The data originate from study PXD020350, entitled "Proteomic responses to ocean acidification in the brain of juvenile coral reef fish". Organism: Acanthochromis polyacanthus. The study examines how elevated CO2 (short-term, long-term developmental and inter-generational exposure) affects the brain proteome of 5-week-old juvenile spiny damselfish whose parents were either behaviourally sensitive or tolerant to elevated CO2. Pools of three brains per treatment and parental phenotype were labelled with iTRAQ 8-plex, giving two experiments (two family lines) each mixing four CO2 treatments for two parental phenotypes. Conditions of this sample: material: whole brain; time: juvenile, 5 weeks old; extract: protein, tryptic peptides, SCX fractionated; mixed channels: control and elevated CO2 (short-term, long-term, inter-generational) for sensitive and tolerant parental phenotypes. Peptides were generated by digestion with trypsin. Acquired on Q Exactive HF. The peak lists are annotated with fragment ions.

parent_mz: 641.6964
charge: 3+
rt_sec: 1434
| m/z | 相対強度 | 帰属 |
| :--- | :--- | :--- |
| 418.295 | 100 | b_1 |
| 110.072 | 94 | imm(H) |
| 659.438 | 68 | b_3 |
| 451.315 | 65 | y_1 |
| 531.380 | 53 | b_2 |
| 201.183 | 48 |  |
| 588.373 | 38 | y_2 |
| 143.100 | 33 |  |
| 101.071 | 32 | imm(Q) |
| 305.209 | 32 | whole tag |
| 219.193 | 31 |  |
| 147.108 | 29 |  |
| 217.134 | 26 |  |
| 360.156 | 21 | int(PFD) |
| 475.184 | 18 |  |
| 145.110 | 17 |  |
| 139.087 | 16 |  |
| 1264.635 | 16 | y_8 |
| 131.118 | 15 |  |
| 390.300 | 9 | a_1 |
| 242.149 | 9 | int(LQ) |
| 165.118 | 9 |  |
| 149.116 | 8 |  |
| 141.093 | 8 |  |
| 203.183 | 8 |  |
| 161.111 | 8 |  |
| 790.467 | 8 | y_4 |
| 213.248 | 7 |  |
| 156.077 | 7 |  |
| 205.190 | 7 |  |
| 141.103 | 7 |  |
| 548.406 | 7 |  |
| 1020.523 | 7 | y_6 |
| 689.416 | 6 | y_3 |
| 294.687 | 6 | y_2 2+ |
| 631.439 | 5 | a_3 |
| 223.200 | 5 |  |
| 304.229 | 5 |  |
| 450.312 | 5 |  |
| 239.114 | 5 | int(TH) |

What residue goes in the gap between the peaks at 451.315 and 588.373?
Observed 137.058, residue mass 137.059, matched to histidine (H).

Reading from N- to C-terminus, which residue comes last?
It is lysine (K).

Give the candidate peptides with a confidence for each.
(itraq8)-ILQPFDDTTHK(itraq8)
Est. probability: 99%

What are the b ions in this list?
b1, b2 and b3.

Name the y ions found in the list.
y1, y2, y3, y4, y6 and y8.